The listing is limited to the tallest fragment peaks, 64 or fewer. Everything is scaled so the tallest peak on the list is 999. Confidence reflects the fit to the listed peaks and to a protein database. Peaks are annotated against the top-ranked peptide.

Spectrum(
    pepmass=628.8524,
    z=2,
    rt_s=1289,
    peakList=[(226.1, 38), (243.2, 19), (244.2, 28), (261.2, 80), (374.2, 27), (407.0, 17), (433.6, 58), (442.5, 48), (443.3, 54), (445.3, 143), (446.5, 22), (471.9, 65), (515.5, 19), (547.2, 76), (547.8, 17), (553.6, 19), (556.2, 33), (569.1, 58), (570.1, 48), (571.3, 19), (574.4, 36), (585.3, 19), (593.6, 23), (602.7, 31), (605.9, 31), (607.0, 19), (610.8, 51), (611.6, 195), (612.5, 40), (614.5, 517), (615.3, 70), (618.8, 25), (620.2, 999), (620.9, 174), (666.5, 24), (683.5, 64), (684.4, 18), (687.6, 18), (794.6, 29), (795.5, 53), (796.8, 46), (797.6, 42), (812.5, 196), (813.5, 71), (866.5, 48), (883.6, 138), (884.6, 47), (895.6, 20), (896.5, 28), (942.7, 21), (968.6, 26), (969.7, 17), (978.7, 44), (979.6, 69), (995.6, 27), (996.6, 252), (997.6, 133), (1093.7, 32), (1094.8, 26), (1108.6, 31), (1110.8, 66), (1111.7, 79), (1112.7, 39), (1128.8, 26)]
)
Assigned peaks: 261.2 (y2 +NK), 374.2 (y3 +I), 445.3 (y4 +A), 574.4 (y5 +E), 942.7 (y8 +RVL), 471.9 (y8(2+)), 1128.8 (y10 +AD), 683.5 (b6), 812.5 (b7 +E), 883.6 (b8 +A), 996.6 (b9 +I), 243.2 (y2-H2O), 244.2 (y2-NH3), 1111.7 (y10-NH3), 666.5 (b6-NH3), 795.5 (b7-NH3), 866.5 (b8-NH3), 978.7 (b9-H2O), 979.6 (b9-NH3), 1093.7 (b10-NH3), 443.3 (a4), 968.6 (a9), 620.2 (parent-H2O(2+)), 446.5 (y4 M+1), 684.4 (b6 M+1), 813.5 (b7 M+1), 884.6 (b8 M+1), 997.6 (b9 M+1), 1094.8 (b10-NH3 M+1), 1112.7 (y10-NH3 M+1)
Call: QADRVLEAINK
Confidence: confident
Theoretical neutral mass: 1255.6884 Da; Error: +1.4 ppm; Bond coverage: 6 of 10; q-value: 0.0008; Source protein: Chemotaxis protein CheY (cheY, P24072); Position in protein: 107-117; Species: Bacillus subtilis; Cleavage: one end was not made by the enzyme

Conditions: This one is from Bacillus subtilis subsp. subtilis str. 168. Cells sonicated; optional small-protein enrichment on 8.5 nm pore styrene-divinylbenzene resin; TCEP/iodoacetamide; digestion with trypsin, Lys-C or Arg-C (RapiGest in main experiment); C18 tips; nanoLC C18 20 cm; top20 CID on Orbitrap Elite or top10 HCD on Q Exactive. Sample details: strain: 168 trp+; material: cells (intracellular proteins); extract: Lys-C digest; method: LTQ Orbitrap Elite, CID. Cleaved with trypsin. Method used for fragmentation: CID. Fragments were measured at unit resolution, so match them within 0.5 m/z.